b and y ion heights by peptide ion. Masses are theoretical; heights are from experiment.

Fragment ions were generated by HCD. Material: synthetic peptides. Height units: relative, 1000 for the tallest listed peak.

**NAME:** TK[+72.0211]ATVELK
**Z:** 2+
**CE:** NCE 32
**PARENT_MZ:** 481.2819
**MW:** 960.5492
147.113 ... 751 y(1)
260.197 ... 404 y(2)
295.181 ... 54 y(5)++
302.171 ... 475 b(2)
373.208 ... 217 b(3)
389.239 ... 168 y(3)
408.229 ... 24 b(7)++
430.758 ... 80 y(7)++
488.308 ... 128 y(4)
573.324 ... 179 b(5)
589.356 ... 268 y(5)
660.393 ... 1000 y(6)
702.367 ... 51 b(6)
860.509 ... 72 y(7)
END

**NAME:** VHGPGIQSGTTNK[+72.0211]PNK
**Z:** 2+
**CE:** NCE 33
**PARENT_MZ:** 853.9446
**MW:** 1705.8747
147.113 ... 57 y(1)
237.135 ... 1000 b(2)
261.156 ... 131 y(2)
294.156 ... 427 b(3)
358.208 ... 858 y(3)
448.230 ... 35 b(5)
558.325 ... 145 y(4)
561.314 ... 171 b(6)
630.333 ... 10 y(11)++
672.367 ... 98 y(5)
675.344 ... 29 b(13)++
689.373 ... 105 b(7)
707.370 ... 106 y(13)++
735.881 ... 200 y(14)++
773.415 ... 83 y(6)
776.405 ... 36 b(8)
804.410 ... 424 y(15)++
874.463 ... 42 y(7)
931.484 ... 196 y(8)
934.474 ... 25 b(10)
1018.516 ... 328 y(9)
1035.522 ... 34 b(11)
1146.575 ... 268 y(10)
1149.565 ... 133 b(12)
1259.659 ... 45 y(11)
1316.680 ... 101 y(12)
1349.681 ... 293 b(13)
1413.733 ... 310 y(13)
1470.755 ... 687 y(14)
END

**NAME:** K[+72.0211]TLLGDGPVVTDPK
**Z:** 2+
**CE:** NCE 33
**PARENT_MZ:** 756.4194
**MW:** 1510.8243
147.113 ... 110 y(1)
244.166 ... 833 y(2)
302.171 ... 570 b(2)
359.193 ... 83 y(3)
415.255 ... 826 b(3)
460.240 ... 232 y(4)
528.339 ... 74 b(4)
559.309 ... 188 y(5)
585.361 ... 11 b(5)
658.377 ... 10 y(6)
755.430 ... 94 y(7)
757.409 ... 18 b(7)
812.451 ... 527 y(8)
927.478 ... 165 y(9)
953.530 ... 36 b(9)
984.500 ... 1000 y(10)
1052.599 ... 9 b(10)
1097.584 ... 479 y(11)
1153.646 ... 13 b(11)
1210.668 ... 327 y(12)
1268.673 ... 18 b(12)
1311.715 ... 108 y(13)
END

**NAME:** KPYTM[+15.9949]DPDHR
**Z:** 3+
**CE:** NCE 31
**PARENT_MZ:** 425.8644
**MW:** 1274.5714
156.593 ... 87 y(2)++
175.119 ... 354 y(1)
195.113 ... 6 b(3)++
226.155 ... 61 b(2)
262.632 ... 677 y(4)++
312.178 ... 1000 y(2)
320.146 ... 60 y(5)++
389.218 ... 33 b(3)
393.664 ... 50 y(6)++
427.205 ... 132 y(3)
444.187 ... 122 y(7)++
490.266 ... 33 b(4)
524.258 ... 549 y(4)
525.719 ... 60 y(8)++
574.245 ... 307 y(9)++
637.301 ... 29 b(5)
639.284 ... 112 y(5)
752.328 ... 136 b(6)
786.320 ... 47 y(6)
887.368 ... 141 y(7)
964.408 ... 5 b(8)
1050.431 ... 66 y(8)
END

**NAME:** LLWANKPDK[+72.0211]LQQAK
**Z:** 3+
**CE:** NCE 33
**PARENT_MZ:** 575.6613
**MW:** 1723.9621
147.113 ... 158 y(1)
218.150 ... 93 y(2)
227.175 ... 205 b(2)
346.208 ... 73 y(3)
413.255 ... 27 b(3)
474.267 ... 89 y(4)
500.277 ... 69 y(8)++
564.325 ... 141 y(9)++
569.816 ... 18 b(9)++
587.351 ... 70 y(5)
621.346 ... 127 y(10)++
656.865 ... 314 y(11)++
749.904 ... 427 y(12)++
787.467 ... 116 y(6)
806.446 ... 59 y(13)++
902.494 ... 57 y(7)
999.547 ... 1000 y(8)
1127.642 ... 76 y(9)
1241.685 ... 84 y(10)
1312.722 ... 19 y(11)
END

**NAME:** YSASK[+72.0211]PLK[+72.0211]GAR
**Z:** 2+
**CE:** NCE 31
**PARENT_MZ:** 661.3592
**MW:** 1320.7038
175.119 ... 177 y(1)
246.156 ... 11 y(2)
251.103 ... 125 b(2)
303.178 ... 124 y(3)
322.140 ... 35 b(3)
357.219 ... 82 y(6)++
409.172 ... 43 b(4)
457.277 ... 59 y(7)++
500.793 ... 24 y(8)++
503.294 ... 54 y(4)
510.274 ... 4 b(8)++
536.311 ... 30 y(9)++
574.303 ... 4 b(10)++
579.828 ... 2 y(10)++
609.288 ... 36 b(5)
616.378 ... 65 y(5)
706.341 ... 11 b(6)
713.430 ... 1000 y(6)
819.425 ... 21 b(7)
913.547 ... 115 y(7)
1000.579 ... 122 y(8)
1071.616 ... 139 y(9)
1158.648 ... 81 y(10)
END

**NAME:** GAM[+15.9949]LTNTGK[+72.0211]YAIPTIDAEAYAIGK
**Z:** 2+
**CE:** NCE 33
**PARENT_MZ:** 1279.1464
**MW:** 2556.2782
147.113 ... 209 y(1)
204.134 ... 259 y(2)
276.101 ... 412 b(3)
388.255 ... 176 y(4)
551.319 ... 234 y(5)
937.463 ... 223 y(9)
1248.647 ... 1000 y(12)
1250.636 ... 351 y(23)++
END